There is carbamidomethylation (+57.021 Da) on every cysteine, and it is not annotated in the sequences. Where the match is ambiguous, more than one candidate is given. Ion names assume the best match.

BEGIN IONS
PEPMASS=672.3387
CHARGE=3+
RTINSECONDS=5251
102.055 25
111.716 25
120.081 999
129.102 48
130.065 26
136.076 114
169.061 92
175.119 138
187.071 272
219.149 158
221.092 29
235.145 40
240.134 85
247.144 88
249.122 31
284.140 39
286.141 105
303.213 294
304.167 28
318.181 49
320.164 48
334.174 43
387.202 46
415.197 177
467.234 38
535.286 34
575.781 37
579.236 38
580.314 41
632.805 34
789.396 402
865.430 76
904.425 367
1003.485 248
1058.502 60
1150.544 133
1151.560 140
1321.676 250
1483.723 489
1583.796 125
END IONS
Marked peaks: 175.119 = y1 +R, 303.213 = y2 +K, 789.396 = y7, 904.425 = y8 +D, 1003.485 = y9 +V, 1150.544 = y10 +F, 575.781 = y10^2, 1483.723 = y13 +YGL, 187.071 = b2 +EG, 286.141 = b3 +V, 865.430 = b8, 169.061 = b2-H2O, 415.197 = b4-H2O, 102.055 = a1, 219.149 = int. VF-CO, 221.092 = int. YG, 247.144 = int. VF, 304.167 = int. GVF, 318.181 = int. GLF, 334.174 = int. YGL, 120.081 = Imm-F, 136.076 = Imm-Y
Proposed sequence: EGVFVYGLFVDGAGWDKR (almost certain)
Theoretical neutral mass: 2013.9949 Da | Intensity explained: 79% | Bond coverage: 9 of 17 | Protein match: Male fertility factor kl3 (kl-3, A8Y5B7) | Organism: Drosophila melanogaster | Measured neutral mass: 2013.994 Da | Stretches of unproven order: E1-G2, F4-V5, Y6-L8, G12-D16

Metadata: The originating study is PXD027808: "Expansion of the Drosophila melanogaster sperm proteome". The sample was sourced from Drosophila melanogaster. Experimental condition: strain: w1118; material: sperm from seminal vesicles; time: 7 days old; medium: cornmeal medium. Enzyme: trypsin. MS used: Q Exactive.